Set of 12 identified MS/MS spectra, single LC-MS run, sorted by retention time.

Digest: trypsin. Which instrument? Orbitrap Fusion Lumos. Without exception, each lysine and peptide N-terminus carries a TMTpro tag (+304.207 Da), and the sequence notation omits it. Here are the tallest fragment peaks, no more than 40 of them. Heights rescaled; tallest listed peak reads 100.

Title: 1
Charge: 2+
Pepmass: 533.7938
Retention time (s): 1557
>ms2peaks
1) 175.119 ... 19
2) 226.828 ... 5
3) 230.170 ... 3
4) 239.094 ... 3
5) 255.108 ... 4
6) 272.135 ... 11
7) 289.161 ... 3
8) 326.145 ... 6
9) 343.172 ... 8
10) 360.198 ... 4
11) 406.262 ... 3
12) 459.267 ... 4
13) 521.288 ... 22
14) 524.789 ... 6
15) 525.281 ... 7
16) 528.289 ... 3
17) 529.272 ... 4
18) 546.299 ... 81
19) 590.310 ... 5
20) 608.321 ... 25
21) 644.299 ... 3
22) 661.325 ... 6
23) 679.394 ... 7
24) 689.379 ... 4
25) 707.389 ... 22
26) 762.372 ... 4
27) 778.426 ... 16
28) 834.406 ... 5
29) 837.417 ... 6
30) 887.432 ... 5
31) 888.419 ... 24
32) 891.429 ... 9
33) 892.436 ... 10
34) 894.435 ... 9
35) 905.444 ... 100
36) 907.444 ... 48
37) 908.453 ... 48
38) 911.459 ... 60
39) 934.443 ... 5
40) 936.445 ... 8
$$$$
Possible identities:
  TDSVANR - secure
Bonds covered: 6 of 6
Fragment ions: 546.299: y5, 608.321: b3, 707.389: b4, 521.288: b2, 175.119: y1, 778.426: b5, 272.135: y2-NH3, 343.172: y3-NH3, 525.281: precursor-NH3 2+, 679.394: a4, 661.325: y6, 524.789: precursor-H2O 2+, 590.310: b3-H2O, 529.272: y5-NH3, 360.198: y3, 689.379: b4-H2O, 459.267: y4, 528.289: y5-H2O, 289.161: y2, 406.262: b1, 644.299: y6-NH3

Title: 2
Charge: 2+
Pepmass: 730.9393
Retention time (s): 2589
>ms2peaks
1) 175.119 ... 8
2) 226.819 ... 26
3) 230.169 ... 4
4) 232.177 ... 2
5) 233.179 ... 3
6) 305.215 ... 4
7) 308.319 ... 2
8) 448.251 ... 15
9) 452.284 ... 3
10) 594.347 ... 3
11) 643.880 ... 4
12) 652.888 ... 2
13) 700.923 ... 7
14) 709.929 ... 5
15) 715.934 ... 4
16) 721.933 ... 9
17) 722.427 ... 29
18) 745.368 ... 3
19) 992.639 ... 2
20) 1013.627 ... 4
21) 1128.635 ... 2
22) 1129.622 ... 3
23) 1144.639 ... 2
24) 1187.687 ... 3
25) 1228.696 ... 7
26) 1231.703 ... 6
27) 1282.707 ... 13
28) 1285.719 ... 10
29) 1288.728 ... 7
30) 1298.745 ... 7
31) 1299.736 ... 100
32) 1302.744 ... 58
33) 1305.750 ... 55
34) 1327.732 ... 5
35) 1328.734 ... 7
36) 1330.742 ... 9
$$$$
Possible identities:
  FKESSVR - probable
Bonds covered: 4 of 6
Fragment ions: 722.427: precursor-NH3 2+, 448.251: y4, 721.933: precursor-H2O 2+, 175.119: y1, 1013.627: b3, 643.880: b6 2+, 305.215: intact tag, 594.347: b5 2+, 1187.687: b5, 452.284: b1

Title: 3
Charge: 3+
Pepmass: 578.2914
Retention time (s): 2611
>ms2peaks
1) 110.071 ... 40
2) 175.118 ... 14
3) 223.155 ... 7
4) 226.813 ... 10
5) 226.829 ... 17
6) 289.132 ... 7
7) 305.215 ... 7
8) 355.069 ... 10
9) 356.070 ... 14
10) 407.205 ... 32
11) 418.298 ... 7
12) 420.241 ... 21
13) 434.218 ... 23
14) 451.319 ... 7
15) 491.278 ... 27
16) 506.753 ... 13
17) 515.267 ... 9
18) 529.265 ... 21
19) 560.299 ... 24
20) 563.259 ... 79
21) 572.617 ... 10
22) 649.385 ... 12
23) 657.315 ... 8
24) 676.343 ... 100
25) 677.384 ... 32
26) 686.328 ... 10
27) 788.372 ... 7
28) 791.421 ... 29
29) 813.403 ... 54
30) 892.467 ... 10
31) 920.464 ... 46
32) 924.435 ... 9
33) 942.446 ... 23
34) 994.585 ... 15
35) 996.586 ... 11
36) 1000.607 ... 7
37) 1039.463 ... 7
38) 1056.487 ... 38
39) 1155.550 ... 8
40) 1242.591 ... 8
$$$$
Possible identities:
  DASVNEHIEQMR - secure
Bonds covered: 10 of 11
Fragment ions: 676.343: y5, 563.259: y4, 813.403: y6, 920.464: b6, 110.071: imm. H, 1056.487: y8, 677.384: b4, 407.205: y6 2+, 791.421: b5, 491.278: b2, 560.299: b3-H2O, 942.446: y7, 434.218: y3, 420.241: b1, 529.265: b7 2+, 175.118: y1, 649.385: a4, 892.467: a6, 572.617: precursor-NH3 3+, 924.435: y7-H2O, 1155.550: y9, 657.315: y11 2+, 1242.591: y10, 289.132: y2-NH3, 1039.463: y8-NH3, 305.215: intact tag

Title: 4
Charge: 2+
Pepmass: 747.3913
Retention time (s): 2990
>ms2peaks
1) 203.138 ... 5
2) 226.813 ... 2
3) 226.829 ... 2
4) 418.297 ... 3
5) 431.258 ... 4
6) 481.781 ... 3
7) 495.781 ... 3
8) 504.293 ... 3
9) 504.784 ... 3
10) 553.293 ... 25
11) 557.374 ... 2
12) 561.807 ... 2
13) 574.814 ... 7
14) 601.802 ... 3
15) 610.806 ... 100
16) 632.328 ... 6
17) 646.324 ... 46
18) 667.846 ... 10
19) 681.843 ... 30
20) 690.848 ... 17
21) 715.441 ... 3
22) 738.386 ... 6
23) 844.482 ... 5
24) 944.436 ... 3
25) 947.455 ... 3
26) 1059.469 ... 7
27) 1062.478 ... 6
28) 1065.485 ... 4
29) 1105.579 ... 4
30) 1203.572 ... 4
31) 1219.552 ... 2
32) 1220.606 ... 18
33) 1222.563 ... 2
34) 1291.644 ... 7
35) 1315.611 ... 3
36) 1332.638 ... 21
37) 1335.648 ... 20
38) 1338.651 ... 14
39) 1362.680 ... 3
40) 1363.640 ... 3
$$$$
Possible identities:
  IRTGEEDDAAI - secure
Bonds covered: 7 of 10
Fragment ions: 610.806: b8 2+, 646.324: b9 2+, 681.843: b10 2+, 553.293: b7 2+, 1220.606: b8, 1291.644: b9, 738.386: precursor-H2O 2+, 203.138: y2, 844.482: b5-NH3, 431.258: b5 2+, 1203.572: b8-NH3, 1105.579: b7, 1362.680: b10, 418.297: b1, 715.441: b4-NH3, 495.781: b6 2+, 601.802: b8-H2O 2+, 557.374: b2-NH3

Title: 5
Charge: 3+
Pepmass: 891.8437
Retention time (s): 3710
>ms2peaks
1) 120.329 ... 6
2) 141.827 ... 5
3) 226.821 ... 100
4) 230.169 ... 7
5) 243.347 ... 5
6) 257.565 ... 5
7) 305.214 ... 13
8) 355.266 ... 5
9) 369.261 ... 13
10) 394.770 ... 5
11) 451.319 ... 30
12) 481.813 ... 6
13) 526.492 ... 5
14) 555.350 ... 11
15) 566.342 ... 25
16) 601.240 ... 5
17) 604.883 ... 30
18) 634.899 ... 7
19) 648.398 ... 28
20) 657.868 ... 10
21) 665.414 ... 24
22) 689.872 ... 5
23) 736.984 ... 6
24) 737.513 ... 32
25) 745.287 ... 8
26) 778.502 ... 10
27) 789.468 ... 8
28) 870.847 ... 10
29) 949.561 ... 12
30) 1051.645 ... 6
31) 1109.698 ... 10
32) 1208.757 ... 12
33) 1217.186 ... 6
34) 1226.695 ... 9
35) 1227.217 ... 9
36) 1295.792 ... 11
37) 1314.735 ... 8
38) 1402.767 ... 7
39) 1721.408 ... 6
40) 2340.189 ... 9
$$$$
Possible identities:
  KPQFVSPGQM[Oxidation]GNIVDK - secure
Bonds covered: 11 of 15
Fragment ions: 737.513: b1, 451.319: y1, 604.883: b5 2+, 648.398: b6 2+, 566.342: y2, 665.414: y3, 369.261: b1 2+, 305.214: intact tag, 949.561: y6, 1208.757: b5, 1295.792: b6, 555.350: b4 2+, 1109.698: b4, 778.502: y4, 657.868: y10-CH4SO 2+, 1314.735: y10-CH4SO, 789.468: b9 2+, 481.813: b3 2+, 601.240: int(PGQM[Oxidation]GN), 689.872: y10 2+

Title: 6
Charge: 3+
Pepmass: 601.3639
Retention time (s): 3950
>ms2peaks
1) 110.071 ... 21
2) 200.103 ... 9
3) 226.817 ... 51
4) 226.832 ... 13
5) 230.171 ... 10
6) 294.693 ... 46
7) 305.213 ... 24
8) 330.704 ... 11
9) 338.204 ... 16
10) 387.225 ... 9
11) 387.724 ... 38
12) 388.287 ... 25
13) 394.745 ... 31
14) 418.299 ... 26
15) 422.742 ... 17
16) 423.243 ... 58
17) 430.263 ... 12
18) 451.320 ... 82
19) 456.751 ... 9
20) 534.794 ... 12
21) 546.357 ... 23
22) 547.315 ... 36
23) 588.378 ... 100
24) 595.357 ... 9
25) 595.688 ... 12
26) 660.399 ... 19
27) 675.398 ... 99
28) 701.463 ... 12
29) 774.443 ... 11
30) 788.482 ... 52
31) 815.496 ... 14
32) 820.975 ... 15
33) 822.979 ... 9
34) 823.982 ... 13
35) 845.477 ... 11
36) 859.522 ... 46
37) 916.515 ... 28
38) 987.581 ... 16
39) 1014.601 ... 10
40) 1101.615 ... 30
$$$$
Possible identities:
  IQELAQNIHK - secure
Bonds covered: 9 of 9
Fragment ions: 588.378: y2, 675.398: b3, 451.320: y1, 788.482: b4, 859.522: b5, 294.693: y2 2+, 1101.615: b7, 418.299: b1, 305.213: intact tag, 546.357: b2, 110.071: imm. H, 987.581: b6, 701.463: y3, 595.688: precursor-NH3 3+, 1014.601: y6, 200.103: int(AQ), 595.357: precursor-H2O 3+

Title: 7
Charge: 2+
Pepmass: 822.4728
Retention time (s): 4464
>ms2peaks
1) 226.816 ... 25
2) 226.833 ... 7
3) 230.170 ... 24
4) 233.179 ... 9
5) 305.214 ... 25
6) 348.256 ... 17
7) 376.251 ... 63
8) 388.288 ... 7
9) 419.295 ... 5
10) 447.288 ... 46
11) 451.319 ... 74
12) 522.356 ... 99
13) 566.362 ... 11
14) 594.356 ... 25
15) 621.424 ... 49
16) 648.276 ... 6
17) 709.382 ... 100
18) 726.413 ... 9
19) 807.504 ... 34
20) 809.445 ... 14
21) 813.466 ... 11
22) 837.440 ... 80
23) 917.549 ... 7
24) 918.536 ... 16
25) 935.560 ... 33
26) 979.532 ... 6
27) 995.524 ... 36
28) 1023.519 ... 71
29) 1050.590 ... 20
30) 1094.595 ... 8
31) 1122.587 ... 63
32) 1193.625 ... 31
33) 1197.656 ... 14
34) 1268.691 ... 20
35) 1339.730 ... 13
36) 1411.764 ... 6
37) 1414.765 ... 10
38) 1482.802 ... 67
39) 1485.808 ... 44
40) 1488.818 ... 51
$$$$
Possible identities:
  AAFDQWVAK - secure
Bonds covered: 8 of 8
Fragment ions: 709.382: b4, 522.356: y2, 837.440: b5, 451.319: y1, 1023.519: b6, 1122.587: b7, 376.251: b1, 621.424: y3, 447.288: b2, 995.524: a6, 807.504: y4, 935.560: y5, 1193.625: b8, 305.214: intact tag, 594.356: b3, 1268.691: y8, 1050.590: y6, 348.256: a1, 918.536: y5-NH3, 1197.656: y7, 809.445: a5, 566.362: a3, 813.466: precursor-H2O 2+, 1094.595: a7, 419.295: a2

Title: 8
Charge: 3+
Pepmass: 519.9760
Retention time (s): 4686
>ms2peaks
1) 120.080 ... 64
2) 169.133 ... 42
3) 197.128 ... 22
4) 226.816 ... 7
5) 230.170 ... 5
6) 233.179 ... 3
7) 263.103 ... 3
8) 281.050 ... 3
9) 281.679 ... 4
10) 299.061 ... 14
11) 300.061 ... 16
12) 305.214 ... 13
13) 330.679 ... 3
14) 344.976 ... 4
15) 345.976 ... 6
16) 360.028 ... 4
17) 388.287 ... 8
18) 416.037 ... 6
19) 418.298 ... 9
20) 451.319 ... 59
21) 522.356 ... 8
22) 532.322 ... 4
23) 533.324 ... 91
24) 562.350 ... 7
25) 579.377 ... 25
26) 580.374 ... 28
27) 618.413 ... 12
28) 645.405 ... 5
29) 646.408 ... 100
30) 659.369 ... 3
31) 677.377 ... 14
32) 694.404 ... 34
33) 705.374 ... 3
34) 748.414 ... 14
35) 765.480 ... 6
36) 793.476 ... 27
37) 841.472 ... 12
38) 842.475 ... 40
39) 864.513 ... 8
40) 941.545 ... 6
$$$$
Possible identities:
  LDLFANEK - secure
Bonds covered: 6 of 7
Fragment ions: 646.408: b3, 533.324: b2, 120.080: imm. F, 451.319: y1, 694.404: y3, 793.476: b4, 677.377: y3-NH3, 748.414: y4-NH3, 305.214: intact tag, 618.413: a3, 418.298: b1, 864.513: b5, 562.350: y2-H2O, 765.480: a4, 281.679: y2-H2O 2+

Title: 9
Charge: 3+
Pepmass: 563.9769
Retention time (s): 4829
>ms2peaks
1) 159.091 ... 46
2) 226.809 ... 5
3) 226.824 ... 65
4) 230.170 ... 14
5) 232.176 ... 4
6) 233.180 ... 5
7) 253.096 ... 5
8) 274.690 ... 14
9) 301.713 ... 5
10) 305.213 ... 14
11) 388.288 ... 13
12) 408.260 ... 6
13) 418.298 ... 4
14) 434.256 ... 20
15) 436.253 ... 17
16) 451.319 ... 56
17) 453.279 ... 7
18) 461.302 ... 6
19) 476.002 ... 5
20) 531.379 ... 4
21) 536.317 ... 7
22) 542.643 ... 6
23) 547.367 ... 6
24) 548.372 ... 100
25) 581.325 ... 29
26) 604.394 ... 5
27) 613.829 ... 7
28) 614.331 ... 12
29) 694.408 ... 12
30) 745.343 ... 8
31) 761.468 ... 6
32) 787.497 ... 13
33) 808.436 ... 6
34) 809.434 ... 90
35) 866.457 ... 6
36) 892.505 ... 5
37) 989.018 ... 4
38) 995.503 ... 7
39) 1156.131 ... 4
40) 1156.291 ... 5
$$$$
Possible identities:
  EFLDWM[Oxidation]PK - secure
Bonds covered: 6 of 7
Fragment ions: 548.372: y2, 809.434: b4, 451.319: y1, 159.091: imm. W, 581.325: b2, 434.256: b1, 274.690: y2 2+, 305.213: intact tag, 694.408: b3, 542.643: precursor-CH4SO 3+

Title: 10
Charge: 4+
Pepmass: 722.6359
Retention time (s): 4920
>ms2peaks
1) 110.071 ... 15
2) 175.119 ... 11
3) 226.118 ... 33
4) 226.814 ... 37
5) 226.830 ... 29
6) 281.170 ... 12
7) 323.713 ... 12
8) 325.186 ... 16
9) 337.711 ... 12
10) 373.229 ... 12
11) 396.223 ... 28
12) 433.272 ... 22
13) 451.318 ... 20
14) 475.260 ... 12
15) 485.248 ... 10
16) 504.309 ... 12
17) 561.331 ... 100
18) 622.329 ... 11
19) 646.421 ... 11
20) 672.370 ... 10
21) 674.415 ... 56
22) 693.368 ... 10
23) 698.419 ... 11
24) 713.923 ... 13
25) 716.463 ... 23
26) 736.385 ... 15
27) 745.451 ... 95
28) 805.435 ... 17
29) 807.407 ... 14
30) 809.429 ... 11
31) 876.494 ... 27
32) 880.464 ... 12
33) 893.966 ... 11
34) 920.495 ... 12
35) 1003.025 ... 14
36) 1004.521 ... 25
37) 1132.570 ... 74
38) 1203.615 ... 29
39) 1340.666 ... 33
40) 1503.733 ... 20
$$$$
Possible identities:
  QAGIAMPQVAIYHAPDINAFATGAR - secure
Bonds covered: 17 of 24
Fragment ions: 561.331: b3, 745.451: b5, 1132.570: y11, 674.415: b4, 1340.666: y13, 226.118: int(PQ), 1203.615: y12, 396.223: int(PQVA), 876.494: b6, 433.272: b1, 1503.733: y14, 325.186: int(PQV), 110.071: imm. H, 807.407: y8, 475.260: y5, 504.309: b2, 920.495: y9, 175.119: y1, 622.329: y6, 646.421: a4, 893.966: y17 2+, 672.370: int(PQVAIY), 693.368: y7, 485.248: int(AIYH)

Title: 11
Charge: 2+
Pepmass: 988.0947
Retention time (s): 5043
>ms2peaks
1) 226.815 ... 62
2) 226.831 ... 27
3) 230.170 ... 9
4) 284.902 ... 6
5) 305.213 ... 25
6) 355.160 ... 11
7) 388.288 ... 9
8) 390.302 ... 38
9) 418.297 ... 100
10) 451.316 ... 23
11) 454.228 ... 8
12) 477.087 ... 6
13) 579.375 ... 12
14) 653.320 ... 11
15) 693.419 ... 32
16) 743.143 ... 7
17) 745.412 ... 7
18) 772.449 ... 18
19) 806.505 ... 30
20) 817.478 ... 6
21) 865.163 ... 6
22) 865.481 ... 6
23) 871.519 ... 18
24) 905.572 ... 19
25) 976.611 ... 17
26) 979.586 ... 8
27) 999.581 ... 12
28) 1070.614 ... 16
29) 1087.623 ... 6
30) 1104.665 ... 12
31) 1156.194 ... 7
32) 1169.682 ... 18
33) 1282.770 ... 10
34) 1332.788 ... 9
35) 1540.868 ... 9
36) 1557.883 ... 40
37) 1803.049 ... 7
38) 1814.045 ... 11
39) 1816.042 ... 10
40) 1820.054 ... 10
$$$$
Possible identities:
  LPQEVQAVLNQK - secure
Bonds covered: 10 of 11
Fragment ions: 418.297: b1, 1557.883: y11, 390.302: a1, 693.419: y3, 806.505: y4, 305.213: intact tag, 451.316: y1, 905.572: y5, 871.519: b5, 772.449: b4, 1169.682: b8, 976.611: y6, 1070.614: b7, 1104.665: y7, 999.581: b6, 579.375: y2, 355.160: int(PQE), 653.320: int(PQEVQA), 1282.770: b9, 1540.868: y11-NH3, 1332.788: y9, 979.586: precursor-NH3 2+, 454.228: int(PQEV)

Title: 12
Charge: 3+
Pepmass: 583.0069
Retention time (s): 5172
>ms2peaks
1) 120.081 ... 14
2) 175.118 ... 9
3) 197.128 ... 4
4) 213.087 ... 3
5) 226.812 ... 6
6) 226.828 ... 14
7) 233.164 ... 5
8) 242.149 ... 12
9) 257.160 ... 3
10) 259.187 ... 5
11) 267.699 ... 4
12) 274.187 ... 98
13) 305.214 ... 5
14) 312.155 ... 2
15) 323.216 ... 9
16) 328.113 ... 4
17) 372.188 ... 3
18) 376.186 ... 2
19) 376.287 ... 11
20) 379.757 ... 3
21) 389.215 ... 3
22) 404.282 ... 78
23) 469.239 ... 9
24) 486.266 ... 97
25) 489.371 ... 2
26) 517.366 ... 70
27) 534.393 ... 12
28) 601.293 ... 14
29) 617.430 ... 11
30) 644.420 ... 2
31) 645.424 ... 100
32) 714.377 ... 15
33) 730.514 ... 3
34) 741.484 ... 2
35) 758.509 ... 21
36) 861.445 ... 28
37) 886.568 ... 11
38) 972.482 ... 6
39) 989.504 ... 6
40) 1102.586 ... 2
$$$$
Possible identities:
  VLQLQFIDPDVR - secure
Bonds covered: 11 of 11
Fragment ions: 645.424: b3, 274.187: y2, 486.266: y4, 404.282: b1, 517.366: b2, 861.445: y7, 758.509: b4, 714.377: y6, 601.293: y5, 120.081: imm. F, 242.149: int(LQ), 376.287: a1, 617.430: a3, 886.568: b5, 469.239: y4-NH3, 175.118: y1, 989.504: y8, 972.482: y8-NH3, 305.214: intact tag, 328.113: int(DPD), 213.087: int(DP), 372.188: y3-NH3, 730.514: a4, 257.160: y2-NH3, 389.215: y3, 489.371: a2, 1102.586: y9, 312.155: int(PDV), 376.186: int(FID), 741.484: b4-NH3